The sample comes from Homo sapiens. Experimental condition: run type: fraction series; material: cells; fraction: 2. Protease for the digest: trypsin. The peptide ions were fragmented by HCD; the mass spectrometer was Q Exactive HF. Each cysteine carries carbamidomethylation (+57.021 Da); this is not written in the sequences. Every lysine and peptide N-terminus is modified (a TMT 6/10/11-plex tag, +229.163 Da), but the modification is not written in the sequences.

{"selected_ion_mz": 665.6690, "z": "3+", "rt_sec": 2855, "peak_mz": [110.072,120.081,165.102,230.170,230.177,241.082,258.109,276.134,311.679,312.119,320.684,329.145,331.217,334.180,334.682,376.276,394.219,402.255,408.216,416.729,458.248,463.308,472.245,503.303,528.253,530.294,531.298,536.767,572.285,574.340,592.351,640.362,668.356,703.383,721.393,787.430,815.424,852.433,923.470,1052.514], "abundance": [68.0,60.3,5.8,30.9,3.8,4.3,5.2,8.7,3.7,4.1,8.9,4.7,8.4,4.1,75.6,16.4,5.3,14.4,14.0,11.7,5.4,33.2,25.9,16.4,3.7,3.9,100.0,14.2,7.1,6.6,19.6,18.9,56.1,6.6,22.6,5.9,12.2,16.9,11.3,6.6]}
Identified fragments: y1 +K 376.28; y2 +S 463.31; y3 +E 592.35; y4 +E 721.39; y5 +M 852.43; y6 +A 923.47; y7 +E 1052.51; b1 +T 331.22; b2 +A 402.26; b3 +E 531.30; b4 +H 668.36; b4++ 334.68; b5 +F 815.42; b5++ 408.22; b6++ +Q 472.25; b7++ +E 536.77; b8++ +A 572.29; y3-H2O 574.34; y4-H2O 703.38; b7-NH3++ 528.25; a3 503.30; a4 640.36; a5 787.43; int. QE 258.11; int. FQ 276.13; int. QEA 329.15; immonium H 110.07; immonium F 120.08; intact tag 230.17
Proposed peptides:
#1 TAEHFQEAMEESK | 99%
PTMs: only the fixed ones; Chemical formula: C80[13C]8H137N19[15N]2O29S; Calculated monoisotopic mass: 1993.9821 Da; Mass error: +1.5 ppm; Matched intensity: 92%; Taxon: Homo sapiens; Precursor neutral mass: 1993.985 Da; Order taken from the database: none